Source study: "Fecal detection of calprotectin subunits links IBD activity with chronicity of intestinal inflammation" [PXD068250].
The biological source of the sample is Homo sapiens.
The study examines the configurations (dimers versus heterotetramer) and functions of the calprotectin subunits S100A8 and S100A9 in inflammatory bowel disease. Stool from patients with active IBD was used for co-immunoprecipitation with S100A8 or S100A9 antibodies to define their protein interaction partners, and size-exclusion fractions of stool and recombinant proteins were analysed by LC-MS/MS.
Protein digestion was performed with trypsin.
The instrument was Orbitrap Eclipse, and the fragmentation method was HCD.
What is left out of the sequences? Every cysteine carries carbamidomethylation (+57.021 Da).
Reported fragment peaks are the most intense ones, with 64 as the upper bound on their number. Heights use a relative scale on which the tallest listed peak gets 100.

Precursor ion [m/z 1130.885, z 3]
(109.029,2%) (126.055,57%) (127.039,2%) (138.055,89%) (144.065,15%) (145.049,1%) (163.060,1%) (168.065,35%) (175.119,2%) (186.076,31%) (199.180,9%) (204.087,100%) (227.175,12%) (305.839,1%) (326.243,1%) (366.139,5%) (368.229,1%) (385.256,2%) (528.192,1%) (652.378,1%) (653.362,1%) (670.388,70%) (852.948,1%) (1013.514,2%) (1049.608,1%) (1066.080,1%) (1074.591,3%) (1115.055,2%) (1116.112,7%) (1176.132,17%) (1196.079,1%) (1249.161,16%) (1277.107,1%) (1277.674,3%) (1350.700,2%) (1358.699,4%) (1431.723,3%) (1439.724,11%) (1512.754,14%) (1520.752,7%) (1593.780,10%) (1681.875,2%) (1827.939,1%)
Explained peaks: 175.119 [y1] | 385.256 [y3] | 670.388 [y6] | 227.175 [b2] | 326.243 [b3] | 1049.608 [b9] | 368.229 [y3-NH3] | 652.378 [y6-H2O] | 653.362 [y6-NH3] | 199.180 [a2] | 138.055 [oxonium HexNAc fragment] | 144.065 [oxonium HexNAc fragment] | 168.065 [oxonium HexNAc-2H2O] | 186.076 [oxonium HexNAc-H2O] | 204.087 [oxonium HexNAc] | 366.139 [oxonium HexHexNAc] | 528.192 [oxonium Hex2HexNAc] | 1074.591 [Y0++] | 1176.132 [Y1++] | 1249.161 [Y1+Fuc++] | 1277.674 [Y2++] | 1350.700 [Y2+Fuc++] | 1358.699 [Y3++] | 1439.724 [Y4++] | 1520.752 [Y5++]
Leading candidate: IIVPLNNREN(HexNAc3Hex3Fuc1)ISDPTSPLR isolated at M+1 (prob. 0.90)
Theoretical neutral mass: 3388.6244 Da | Explained intensity: 80% | Bonds covered: 6 of 18 | Protein's organism: Homo sapiens | Observed mass: 3389.633 Da (M+1 peak)